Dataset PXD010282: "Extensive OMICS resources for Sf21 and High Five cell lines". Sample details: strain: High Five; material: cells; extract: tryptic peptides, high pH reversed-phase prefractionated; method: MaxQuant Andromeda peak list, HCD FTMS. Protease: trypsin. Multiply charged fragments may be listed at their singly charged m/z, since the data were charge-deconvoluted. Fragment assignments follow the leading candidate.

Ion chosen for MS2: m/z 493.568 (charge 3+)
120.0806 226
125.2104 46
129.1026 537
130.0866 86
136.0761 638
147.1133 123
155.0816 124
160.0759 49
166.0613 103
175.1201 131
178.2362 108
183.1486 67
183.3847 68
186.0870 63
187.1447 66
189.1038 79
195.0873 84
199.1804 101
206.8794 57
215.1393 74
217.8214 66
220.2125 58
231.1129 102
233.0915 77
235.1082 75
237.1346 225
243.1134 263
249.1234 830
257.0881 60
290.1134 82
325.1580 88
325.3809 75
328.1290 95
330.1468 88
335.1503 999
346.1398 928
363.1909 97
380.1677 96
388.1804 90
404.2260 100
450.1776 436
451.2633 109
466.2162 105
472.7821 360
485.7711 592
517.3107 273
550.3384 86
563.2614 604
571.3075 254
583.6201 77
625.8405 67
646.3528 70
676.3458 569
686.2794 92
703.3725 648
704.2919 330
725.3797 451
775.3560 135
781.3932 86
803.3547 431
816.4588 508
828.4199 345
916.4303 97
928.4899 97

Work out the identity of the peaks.
y1 +R at 175.1201, y2 +C[Carbamidomethyl] at 335.1503, y3 +D at 450.1776, y4 +I at 563.2614, y5 +L at 676.3458, b6 at 704.2919, b7 +V at 803.3547, b8 +L at 916.4303, b6-H2O at 686.2794, a7 at 775.3560

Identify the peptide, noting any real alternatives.
SDERDTVLIDC[Carbamidomethyl]R - 0.99

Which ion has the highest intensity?
For m/z 335.1503, the assignment is y2: the last 2 residues (CR), charge 1+.

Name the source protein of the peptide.
protein-tyrosine-phosphatase (LOC118261878, A0A9R0CTH7, Spodoptera frugiperda), residues 23 to 34 (other genes whose proteins hold it: 2).

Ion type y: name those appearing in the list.
y1, y2, y3, y4 and y5.